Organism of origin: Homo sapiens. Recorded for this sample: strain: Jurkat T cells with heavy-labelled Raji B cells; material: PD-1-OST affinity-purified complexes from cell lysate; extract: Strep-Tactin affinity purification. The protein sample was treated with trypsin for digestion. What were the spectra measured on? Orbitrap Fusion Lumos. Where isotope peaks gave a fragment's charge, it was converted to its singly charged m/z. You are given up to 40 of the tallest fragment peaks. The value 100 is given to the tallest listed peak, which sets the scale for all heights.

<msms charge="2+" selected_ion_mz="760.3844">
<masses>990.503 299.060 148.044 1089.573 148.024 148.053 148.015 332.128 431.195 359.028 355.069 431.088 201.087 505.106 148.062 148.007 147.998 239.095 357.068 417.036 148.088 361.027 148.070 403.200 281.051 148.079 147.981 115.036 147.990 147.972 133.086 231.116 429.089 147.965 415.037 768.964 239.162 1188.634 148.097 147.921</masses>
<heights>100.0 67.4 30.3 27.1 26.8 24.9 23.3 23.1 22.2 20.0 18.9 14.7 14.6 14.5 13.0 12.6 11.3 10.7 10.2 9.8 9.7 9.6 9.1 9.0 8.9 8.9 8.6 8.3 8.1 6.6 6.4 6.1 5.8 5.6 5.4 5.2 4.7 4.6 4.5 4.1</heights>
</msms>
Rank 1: AEMVVPDFSELFK[Label:13C(6)15N(2)], more likely than not, 70%
Labelled peaks: {"201.087": "b2", "332.128": "b3", "403.200": "a4", "431.195": "b4", "990.503": "y8", "1089.573": "y9", "1188.634": "y10"}